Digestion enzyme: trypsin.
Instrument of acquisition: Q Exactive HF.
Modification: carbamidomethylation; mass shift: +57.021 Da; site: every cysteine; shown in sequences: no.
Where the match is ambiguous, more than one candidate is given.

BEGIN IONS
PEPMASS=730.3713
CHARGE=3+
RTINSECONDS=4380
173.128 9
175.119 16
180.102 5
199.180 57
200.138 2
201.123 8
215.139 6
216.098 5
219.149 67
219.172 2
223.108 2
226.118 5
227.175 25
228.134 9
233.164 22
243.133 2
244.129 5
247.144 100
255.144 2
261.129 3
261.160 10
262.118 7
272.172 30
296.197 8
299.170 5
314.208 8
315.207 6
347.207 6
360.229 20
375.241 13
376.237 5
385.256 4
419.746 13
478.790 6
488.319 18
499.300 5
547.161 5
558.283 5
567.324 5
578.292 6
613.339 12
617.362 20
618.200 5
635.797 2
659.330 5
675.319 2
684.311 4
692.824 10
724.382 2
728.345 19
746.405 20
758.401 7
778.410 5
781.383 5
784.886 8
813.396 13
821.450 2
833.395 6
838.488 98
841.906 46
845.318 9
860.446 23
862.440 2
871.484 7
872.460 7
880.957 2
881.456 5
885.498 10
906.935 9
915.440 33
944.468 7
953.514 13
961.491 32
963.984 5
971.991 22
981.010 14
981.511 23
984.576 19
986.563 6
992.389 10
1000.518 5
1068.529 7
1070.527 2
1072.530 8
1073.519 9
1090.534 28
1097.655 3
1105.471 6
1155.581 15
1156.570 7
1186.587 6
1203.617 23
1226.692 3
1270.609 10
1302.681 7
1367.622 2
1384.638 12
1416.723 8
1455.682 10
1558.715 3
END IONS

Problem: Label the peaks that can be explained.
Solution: 175.119 y1, 200.138 int NI-CO, 219.149 a2, 228.134 int NI, 233.164 int FL-CO, 247.144 b2, 255.144 y2-NH3, 261.160 int FL, 262.118 int FGG, 272.172 y2, 299.170 int LAN, 360.229 b3, 385.256 y3, 419.746 y7++, 499.300 y4, 567.324 int PKNNI, 578.292 y10++, 613.339 y5, 635.797 y11++, 684.311 y12-NH3++, 692.824 y12++, 728.345 y13++, 784.886 y14++, 813.396 y15++, 821.450 y7-NH3, 833.395 y16-NH3++, 838.488 y7, 841.906 y16++, 906.935 y17-NH3++, 915.440 y17++, 953.514 y8, 971.991 y18++, 1068.529 y9, 1155.581 y10, 1270.609 y11, 1367.622 y12-NH3, 1384.638 y12, 1455.682 y13

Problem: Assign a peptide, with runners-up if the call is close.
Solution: VFLFGGLANDSDDPKNNIPR
Reliability: very strong
Looks chimeric with: LLSLTDKNVLETNEELSIR/3 at m/z 729.73, with 227.175 b2, 314.208 b3, 488.319 y4, 617.362 y5, 746.405 y6, 860.446 y7, 885.498 b8, 961.491 y8, 984.576 b9, 1090.534 y9, 1097.655 b10, 1203.617 y10, 1226.692 b11, 1302.681 y11, 1416.723 y12